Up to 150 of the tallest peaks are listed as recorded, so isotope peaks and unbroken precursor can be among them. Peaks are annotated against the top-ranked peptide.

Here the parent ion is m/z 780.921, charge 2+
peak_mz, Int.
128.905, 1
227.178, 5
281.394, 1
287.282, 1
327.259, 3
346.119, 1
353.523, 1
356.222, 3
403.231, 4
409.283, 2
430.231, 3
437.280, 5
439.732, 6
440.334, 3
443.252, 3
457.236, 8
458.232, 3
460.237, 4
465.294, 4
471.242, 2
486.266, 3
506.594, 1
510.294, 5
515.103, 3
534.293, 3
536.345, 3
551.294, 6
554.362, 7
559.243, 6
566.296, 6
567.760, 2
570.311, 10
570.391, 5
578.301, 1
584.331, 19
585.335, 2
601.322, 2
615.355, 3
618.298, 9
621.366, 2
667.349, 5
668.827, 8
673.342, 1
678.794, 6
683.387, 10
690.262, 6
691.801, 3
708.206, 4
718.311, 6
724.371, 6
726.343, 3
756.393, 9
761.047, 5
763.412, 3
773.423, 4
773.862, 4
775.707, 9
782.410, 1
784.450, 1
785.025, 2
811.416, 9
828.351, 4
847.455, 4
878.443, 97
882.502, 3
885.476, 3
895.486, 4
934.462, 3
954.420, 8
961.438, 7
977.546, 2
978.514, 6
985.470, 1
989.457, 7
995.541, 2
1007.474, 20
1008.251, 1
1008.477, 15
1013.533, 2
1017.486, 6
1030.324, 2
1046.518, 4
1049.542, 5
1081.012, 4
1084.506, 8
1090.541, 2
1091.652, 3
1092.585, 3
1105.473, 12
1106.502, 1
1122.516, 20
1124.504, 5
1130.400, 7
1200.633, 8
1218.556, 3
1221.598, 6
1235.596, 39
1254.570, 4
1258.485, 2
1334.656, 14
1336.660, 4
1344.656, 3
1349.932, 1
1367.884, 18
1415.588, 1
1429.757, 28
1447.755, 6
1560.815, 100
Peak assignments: y_3 (403.231) | y_4 (566.296) | y_7 (878.443) | y_7++ (439.732) | y_8 (1007.474) | y_9 (1122.516) | y_10 (1235.596) | y_10++ (618.298) | y_11 (1334.656) | y_12 (1447.755) | y_12++ (724.371) | b_2 (227.178) | b_5 (554.362) | b_6 (683.387) | b_9 (995.541) | y_8-H2O (989.457) | y_9-NH3 (1105.473) | y_10-NH3 (1218.556) | y_12-H2O (1429.757) | b_5-H2O (536.345) | b_9-H2O (977.546) | b_9-NH3 (978.514) | y_8 iso1 (1008.477)
Peptide call: ILVLDEPTNYLDR
Estimated confidence: firm, 98%
Formula: C70H113N17O23 | Share of listed intensity explained: 43% | Measured neutral mass: 1559.827 Da | Cleavage: one end was not made by the enzyme

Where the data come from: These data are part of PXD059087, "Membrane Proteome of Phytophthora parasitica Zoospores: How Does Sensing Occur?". Biological source: Phytophthora nicotianae. The sample: material: zoospore cell body membrane fraction; time: zoospore stage; medium: V8 liquid medium, then 2% water agar for 7 days, zoospores released in water; extract: membrane-enriched (Mem-PER), SDS-PAGE gel band in-gel tryptic digest. The digestion used trypsin. Recorded on timsTOF Pro.